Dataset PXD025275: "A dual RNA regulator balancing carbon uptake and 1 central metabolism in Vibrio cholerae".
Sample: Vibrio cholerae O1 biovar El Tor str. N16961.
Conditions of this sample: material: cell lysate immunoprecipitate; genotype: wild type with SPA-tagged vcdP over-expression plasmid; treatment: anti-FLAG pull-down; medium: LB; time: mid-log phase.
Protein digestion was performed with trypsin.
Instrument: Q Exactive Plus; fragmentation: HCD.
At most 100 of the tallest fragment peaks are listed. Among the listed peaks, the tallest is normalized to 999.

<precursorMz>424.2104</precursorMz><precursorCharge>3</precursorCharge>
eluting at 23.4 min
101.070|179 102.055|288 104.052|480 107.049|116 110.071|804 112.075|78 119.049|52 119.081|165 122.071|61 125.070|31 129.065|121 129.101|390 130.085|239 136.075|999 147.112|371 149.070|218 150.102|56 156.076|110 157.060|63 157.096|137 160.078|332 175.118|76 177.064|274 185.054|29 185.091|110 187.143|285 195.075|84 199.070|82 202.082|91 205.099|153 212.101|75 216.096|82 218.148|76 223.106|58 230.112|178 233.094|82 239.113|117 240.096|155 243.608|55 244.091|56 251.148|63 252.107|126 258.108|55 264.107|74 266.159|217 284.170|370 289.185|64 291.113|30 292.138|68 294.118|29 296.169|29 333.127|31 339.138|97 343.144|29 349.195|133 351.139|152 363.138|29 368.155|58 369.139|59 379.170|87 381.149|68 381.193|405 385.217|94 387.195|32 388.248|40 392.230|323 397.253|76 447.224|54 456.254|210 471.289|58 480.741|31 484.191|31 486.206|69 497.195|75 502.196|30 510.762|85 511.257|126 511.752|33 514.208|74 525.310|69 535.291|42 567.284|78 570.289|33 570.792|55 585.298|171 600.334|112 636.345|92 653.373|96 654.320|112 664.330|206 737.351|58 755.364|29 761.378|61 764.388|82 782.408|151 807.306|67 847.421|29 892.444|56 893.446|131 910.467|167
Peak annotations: 147.11 is y1 +K | 284.17 is y2 +H | 397.25 is y3 +L | 525.31 is y4 +Q | 653.37 is y5 +Q | 782.41 is y6 +E | 910.47 is y7 +Q | 570.29 is y9^2 +TQ | 233.09 is b2 +MT | 129.10 is y1-H2O | 130.09 is y1-NH3 | 266.16 is y2-H2O | 636.35 is y5-NH3 | 893.45 is y7-NH3 | 447.22 is y7-NH3^2 | 510.76 is y8-H2O^2 | 511.26 is y8-NH3^2 | 343.14 is b3-H2O | 205.10 is a2 | 101.07 is imm(Q) | 102.06 is imm(E) | 104.05 is imm(M) | 110.07 is imm(H)
Proposed peptides:
1) MTQQEQQLHK (prob. 99%)
Modifications: none
Monoisotopic mass: 1269.6136 Da
Precursor error: -3.3 ppm
Explained intensity: 36%
Backbone bonds with an ion: 9 of 9
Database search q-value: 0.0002
Precursor neutral mass: 1269.609 Da
Residues whose order the peaks leave open: none